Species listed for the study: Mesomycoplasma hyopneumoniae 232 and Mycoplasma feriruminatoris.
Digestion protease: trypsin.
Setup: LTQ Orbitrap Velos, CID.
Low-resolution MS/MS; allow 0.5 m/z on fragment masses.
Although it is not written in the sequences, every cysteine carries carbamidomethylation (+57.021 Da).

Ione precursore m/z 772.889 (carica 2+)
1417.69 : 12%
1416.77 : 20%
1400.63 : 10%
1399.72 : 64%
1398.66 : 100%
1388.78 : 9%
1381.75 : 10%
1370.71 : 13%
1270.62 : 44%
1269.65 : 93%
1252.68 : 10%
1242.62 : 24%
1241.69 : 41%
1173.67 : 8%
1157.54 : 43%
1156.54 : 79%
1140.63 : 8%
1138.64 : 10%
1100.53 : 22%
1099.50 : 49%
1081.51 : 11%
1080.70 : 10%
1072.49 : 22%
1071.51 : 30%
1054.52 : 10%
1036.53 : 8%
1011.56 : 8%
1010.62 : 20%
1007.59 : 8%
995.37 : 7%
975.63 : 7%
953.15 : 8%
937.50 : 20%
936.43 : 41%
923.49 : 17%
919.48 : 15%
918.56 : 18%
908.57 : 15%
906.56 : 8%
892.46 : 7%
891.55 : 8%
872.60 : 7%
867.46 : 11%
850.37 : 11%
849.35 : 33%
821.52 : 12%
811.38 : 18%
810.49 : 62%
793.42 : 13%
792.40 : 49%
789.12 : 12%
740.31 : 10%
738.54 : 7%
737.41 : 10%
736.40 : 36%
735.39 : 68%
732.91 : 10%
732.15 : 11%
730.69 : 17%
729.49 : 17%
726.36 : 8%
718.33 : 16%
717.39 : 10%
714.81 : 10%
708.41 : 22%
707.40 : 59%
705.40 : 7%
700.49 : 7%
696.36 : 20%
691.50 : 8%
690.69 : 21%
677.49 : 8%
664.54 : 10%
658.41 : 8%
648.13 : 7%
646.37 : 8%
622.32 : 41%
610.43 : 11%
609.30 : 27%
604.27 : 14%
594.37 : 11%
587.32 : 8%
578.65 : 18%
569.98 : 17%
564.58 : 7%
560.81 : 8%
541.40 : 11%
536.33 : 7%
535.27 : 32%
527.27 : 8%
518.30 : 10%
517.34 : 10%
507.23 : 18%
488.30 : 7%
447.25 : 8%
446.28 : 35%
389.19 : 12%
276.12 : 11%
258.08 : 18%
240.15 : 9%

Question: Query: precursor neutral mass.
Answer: Subtract 1.00728 from the m/z and multiply the result by 2: 1543.763 Da.

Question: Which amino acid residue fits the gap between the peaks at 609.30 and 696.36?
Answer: The observed gap, 87.06, agrees with the residue mass of serine (S), 87.03.

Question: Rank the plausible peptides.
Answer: RSGAYSIGGSYGLEK
Chance of being right: 99%
Could also be: n/a

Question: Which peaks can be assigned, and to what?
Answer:
- 276.12: y2
- 389.19: y3
- 446.28: y4
- 447.25: y4 iso1
- 507.23: a5
- 517.34: b5-H2O
- 518.30: b5-NH3
- 535.27: b5
- 536.33: b5 iso1
- 587.32: y11++
- 594.37: a6
- 604.27: b6-H2O
- 609.30: y5
- 610.43: y5 iso1
- 622.32: b6
- 696.36: y6
- 717.39: b7-H2O
- 718.33: b7-NH3
- 735.39: b7
- 736.40: b7 iso1
- 792.40: b8
- 793.42: b8 iso1
- 810.49: y8
- 811.38: y8 iso1
- 849.35: b9
- 850.37: b9 iso1
- 923.49: y9
- 936.43: b10
- 937.50: b10 iso1
- 1010.62: y10
- 1011.56: y10 iso1
- 1071.51: a11
- 1081.51: b11-H2O
- 1099.50: b11
- 1100.53: b11 iso1
- 1156.54: b12
- 1157.54: b12 iso1
- 1173.67: y11
- 1252.68: b13-NH3
- 1269.65: b13
- 1270.62: b13 iso1
- 1370.71: a14 or y14-H2O
- 1388.78: y14
- 1398.66: b14
- 1399.72: b14 iso1

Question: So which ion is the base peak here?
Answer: m/z 1398.66 = b14; the first 14 residues (RSGAYSIGGSYGLE), charge 1+.